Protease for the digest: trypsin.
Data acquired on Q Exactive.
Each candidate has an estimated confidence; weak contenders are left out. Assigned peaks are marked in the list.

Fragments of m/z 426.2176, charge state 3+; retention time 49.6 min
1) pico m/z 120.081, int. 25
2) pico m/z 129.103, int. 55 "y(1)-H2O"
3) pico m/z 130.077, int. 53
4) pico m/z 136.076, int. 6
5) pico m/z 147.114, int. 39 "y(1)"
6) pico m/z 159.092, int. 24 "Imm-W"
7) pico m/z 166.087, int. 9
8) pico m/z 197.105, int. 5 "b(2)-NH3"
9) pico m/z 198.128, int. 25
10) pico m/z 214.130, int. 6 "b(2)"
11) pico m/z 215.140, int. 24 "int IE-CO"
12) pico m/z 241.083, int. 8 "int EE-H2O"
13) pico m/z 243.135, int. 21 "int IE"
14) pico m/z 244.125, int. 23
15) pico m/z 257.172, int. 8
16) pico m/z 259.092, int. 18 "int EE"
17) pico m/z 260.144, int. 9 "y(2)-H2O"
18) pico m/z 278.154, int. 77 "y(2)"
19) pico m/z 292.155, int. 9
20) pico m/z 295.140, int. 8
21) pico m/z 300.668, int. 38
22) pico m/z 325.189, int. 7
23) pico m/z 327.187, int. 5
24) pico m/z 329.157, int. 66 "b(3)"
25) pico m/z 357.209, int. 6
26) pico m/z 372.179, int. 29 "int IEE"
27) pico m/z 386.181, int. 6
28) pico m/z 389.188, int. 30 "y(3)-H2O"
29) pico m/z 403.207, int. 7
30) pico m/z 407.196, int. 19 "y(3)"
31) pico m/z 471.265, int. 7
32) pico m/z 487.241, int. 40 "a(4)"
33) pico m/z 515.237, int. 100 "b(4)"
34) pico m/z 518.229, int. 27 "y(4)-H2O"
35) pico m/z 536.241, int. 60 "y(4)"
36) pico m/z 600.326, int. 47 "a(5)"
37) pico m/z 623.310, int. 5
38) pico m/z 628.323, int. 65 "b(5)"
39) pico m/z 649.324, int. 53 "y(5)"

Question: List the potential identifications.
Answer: GRDWIIEEMK (almost certain, 99%)